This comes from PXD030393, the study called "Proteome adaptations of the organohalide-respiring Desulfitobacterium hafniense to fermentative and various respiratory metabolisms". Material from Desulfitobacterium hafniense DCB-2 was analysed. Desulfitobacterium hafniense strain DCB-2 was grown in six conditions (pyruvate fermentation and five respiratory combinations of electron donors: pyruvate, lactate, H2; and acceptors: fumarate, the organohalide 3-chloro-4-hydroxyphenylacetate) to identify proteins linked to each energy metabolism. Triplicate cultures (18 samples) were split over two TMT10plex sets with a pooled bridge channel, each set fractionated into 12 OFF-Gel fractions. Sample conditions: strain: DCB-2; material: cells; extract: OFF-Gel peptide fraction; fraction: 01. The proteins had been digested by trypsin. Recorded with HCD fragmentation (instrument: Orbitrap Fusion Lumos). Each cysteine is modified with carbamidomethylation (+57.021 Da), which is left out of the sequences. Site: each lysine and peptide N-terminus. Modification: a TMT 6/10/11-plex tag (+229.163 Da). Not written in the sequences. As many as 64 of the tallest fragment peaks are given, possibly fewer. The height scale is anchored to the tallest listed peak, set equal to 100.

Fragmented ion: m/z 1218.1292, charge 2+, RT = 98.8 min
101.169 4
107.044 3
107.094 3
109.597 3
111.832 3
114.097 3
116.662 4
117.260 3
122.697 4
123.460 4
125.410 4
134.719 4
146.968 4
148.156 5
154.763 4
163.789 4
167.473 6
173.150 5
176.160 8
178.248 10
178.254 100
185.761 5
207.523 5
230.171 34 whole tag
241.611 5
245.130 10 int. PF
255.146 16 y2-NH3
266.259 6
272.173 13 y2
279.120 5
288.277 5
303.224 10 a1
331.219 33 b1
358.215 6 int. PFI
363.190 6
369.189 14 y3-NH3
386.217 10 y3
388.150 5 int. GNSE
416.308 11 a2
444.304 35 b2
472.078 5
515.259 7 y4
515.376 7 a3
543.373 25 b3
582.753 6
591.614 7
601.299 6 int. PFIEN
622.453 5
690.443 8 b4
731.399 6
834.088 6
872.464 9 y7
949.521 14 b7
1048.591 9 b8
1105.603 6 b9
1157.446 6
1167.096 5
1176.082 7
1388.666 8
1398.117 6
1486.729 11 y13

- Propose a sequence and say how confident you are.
  TLVFSGDVGNSEQPFIENPR
Match probability: 0.99

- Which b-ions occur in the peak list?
  b1, b2, b3, b4, b7, b8 and b9.

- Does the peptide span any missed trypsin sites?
  No.

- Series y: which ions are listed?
  y2, y3, y4, y7 and y13.

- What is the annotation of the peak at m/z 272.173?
  The annotation at m/z 272.173 is y2, which stands for the last 2 residues (PR), charge 1+.